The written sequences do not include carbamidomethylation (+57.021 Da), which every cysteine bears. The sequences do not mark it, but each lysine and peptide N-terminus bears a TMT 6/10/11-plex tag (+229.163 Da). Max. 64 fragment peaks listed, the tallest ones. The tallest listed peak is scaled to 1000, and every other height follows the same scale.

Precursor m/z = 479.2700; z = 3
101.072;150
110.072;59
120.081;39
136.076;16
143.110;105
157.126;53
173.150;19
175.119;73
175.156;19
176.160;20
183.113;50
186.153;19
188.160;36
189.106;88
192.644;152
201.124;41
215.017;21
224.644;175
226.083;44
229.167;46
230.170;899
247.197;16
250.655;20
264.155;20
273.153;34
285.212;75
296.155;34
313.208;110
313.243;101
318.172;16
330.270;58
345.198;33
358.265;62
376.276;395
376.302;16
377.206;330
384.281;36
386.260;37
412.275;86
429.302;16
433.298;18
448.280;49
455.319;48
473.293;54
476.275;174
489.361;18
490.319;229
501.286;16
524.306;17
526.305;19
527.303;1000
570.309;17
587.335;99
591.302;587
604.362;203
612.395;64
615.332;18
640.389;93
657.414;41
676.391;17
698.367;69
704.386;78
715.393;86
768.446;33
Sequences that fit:
#1 M(+15.99)VDLQNNK	90%
Chemical formula: C55[13C]8H108N14[15N]2O19S
Calculated monoisotopic mass: 1434.7906 Da
Share of listed intensity explained: 69%
Protein's organism: Mus musculus
Assignments: y1 = 376.276, y2 = 490.319, y3 = 604.362, b1 = 377.206, b2 = 476.275, b3 = 591.302, b4 = 704.386, y1-H2O = 358.265, y2-NH3 = 473.293, y3-NH3 = 587.335, y4-NH3 = 715.393, b2-CH4SO = 412.275, b3-CH4SO = 527.303, b4-CH4SO = 640.389, b5-CH4SO = 768.446, a2 = 448.280, a4 = 676.391, imm Q = 101.072, whole tag = 230.170

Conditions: Sample species: Mus musculus. Recorded for this sample: material: skeletal muscle. Enzyme used for proteolysis: trypsin. Instrument of acquisition: Q Exactive HF.